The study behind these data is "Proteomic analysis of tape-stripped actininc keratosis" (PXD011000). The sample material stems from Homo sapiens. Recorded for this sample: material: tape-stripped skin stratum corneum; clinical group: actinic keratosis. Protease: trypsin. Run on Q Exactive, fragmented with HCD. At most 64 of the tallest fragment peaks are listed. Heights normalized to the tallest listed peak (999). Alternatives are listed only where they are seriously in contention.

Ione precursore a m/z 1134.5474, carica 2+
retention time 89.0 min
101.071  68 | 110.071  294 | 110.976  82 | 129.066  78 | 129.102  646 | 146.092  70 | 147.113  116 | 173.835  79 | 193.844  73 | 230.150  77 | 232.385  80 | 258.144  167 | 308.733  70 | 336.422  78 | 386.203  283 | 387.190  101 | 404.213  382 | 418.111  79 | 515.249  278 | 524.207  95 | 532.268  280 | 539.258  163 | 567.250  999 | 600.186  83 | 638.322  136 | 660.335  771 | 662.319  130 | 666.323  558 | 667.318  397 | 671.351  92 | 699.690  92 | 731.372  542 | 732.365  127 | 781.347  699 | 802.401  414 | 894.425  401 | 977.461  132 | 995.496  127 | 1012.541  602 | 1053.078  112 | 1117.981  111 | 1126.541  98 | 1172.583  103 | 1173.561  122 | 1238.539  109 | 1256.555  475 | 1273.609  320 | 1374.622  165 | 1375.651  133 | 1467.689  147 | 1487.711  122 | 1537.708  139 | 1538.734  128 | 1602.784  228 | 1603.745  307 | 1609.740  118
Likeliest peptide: (cam)-VTGDHVDLTTC(cam)PLAAGAQQEK - low / VTGDH(cam)VDLTTC(cam)PLAAGAQQEK - very low
Same sequence; the site is what is uncertain.
Neutral mass: 2267.080 Da
Fragment matches for the leading candidate: y1 147.113 | y3 404.213 | y4 532.268 | y6 660.335 | y7 731.372 | y8 802.401 | y10 1012.541 | y11 1172.583 | y12 1273.609 | y15 1602.784 | y18 2+ 977.461 | b2 258.144 | b5 567.250 | b6 666.323 | b7 781.347 | b8 894.425 | b9 995.496 | b11 1256.555 | b14 1537.708 | y3-H2O 386.203 | y3-NH3 387.190 | y4-NH3 515.249 | b11-H2O 1238.539 | a1 129.102 | a2 230.150 | a5 539.258 | a6 638.322 | internal-AG 129.066 | Q immonium 101.071 | H immonium 110.071